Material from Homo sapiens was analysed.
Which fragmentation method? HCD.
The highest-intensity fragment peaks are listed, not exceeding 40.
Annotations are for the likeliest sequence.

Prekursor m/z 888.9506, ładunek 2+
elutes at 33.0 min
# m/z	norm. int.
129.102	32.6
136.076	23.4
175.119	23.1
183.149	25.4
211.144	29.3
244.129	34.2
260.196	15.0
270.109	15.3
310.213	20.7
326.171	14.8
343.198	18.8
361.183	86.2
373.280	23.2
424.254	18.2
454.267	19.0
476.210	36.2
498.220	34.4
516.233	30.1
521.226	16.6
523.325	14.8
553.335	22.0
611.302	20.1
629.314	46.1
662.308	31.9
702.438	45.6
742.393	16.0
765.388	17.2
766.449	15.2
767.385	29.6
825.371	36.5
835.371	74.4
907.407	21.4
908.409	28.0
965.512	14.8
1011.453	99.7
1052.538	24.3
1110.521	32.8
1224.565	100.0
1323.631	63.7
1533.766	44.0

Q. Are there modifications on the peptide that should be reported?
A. Yes, report deamidation on N12.

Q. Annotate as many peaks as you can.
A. y10 (1224.565); y8 (1011.453); y3 (361.183); y11 (1323.631); y13 (1533.766); y7 (825.371); y4 (476.210); b2 (244.129); y9 (1110.521); y6 (662.308); y13++ (767.385); int(PI) (211.144); int(PI-CO) (183.149); imm(Y) (136.076); y1 (175.119); b5 (553.335); int(PIV) (310.213); b4 (454.267); int(PIVN) (424.254); b7 (766.449); int(PIVNV) (523.325); int(DPI) (326.171)

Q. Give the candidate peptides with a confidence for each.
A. KDPIVNVWYSVN[Deamidated]GER
Posterior probability: 99%
Not ruled out: none found